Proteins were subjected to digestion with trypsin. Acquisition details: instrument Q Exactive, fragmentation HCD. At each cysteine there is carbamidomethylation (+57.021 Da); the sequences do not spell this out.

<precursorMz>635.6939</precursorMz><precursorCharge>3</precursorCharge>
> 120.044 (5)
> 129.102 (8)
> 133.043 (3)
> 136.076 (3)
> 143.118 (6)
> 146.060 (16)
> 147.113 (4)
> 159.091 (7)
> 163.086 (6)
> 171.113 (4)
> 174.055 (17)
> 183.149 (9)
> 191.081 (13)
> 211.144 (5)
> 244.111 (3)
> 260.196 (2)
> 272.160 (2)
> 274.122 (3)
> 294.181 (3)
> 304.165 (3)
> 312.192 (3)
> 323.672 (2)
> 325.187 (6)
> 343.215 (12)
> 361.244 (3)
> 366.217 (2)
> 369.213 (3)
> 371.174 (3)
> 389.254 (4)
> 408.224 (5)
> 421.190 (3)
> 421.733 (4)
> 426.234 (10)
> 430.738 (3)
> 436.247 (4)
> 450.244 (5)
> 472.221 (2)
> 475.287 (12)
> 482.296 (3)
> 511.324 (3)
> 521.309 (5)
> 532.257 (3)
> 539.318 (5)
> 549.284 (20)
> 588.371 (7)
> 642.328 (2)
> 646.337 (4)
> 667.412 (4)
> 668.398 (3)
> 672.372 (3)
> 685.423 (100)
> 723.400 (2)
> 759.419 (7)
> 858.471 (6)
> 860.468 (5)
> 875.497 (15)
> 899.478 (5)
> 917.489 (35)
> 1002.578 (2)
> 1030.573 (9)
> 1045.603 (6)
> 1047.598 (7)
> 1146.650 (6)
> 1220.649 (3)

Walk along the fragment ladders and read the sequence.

Precursor record: m/z 635.6939 | charge 3+ | neutral mass 1904.060 Da.

We read the y series from the C-terminus, starting from water plus a proton (19.018):
y1 147.113: +128.095 = K
y2 260.196: +113.083 = L/I
y3 361.244: +101.048 = T
y4 475.287: +114.043 = N
y5 588.371: +113.084 = L/I
y6 685.423: +97.052 = P
y7 875.497: +190.074 = W(+3.99)
y9 1045.603: +170.106 = perhaps A + V, or G + L/I (order unknown)
y10 1146.650: +101.047 = T
Final y -> MH+: 758.42 = an unread stretch

Here is the b series, read from the N-terminus and starting from a proton (1.007):
b ion 389.254: +388.247 = an unread stretch
b ion 549.284: +160.030 = C(+57.02)
b ion 646.337: +97.053 = P
b ion 759.419: +113.082 = L/I
b ion 860.468: +101.049 = T
b ion 917.489: +57.021 = G
b ion 1030.573: +113.084 = L/I
b ion 1220.649: +190.076 = W(+3.99)

Putting the steps together: [gap 388.247]CPLTGLW[Trp->Kynurenin]PLNTLK. This is not a full sequence. L stands for leucine or isoleucine, which have the same mass.

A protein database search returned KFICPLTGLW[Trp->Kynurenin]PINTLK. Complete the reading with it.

KFI accounts for the 388.247 gap (calc. 388.247).
Peptide mass: 1904.059 Da (calculated).

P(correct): 90%
Annotated peaks: 129.102 (y1-H2O+), 133.043 (immonium C(cam)), 143.118 (int. GL-CO), 147.113 (y1+), 159.091 (immonium W), 171.113 (int. GL), 183.149 (int. PL-CO), 211.144 (int. PL), 260.196 (y2+), 272.160 (int. LTG), 274.122 (int. IC), 294.181 (int. PLT-H2O), 304.165 (int. LW[Trp->Kynurenin]), 312.192 (int. PLT), 323.672 (b5++), 325.187 (int. PIN), 343.215 (y6++), 361.244 (y3+), 369.213 (int. PLTG), 371.174 (int. ICP), 389.254 (b3+), 421.190 (int. FIC), 421.733 (b7-H2O++), 426.234 (int. PINT), 430.738 (b7++), 450.244 (b8-H2O++), 472.221 (int. CPLT), 475.287 (y4+), 482.296 (int. PLTGL), 532.257 (b4-NH3+), 539.318 (int. PINTL), 549.284 (b4+), 588.371 (y5+), 646.337 (b5+), 667.412 (y6-H2O+), 668.398 (y6-NH3+), 672.372 (int. PLTGLW[Trp->Kynurenin]), 685.423 (y6+), 759.419 (b6+), 858.471 (y7-NH3+), 860.468 (b7+), 875.497 (y7+), 899.478 (b8-H2O+), 917.489 (b8+), 1002.578 (a9+), 1030.573 (b9+), 1045.603 (y9+), 1146.650 (y10+), 1220.649 (b10+)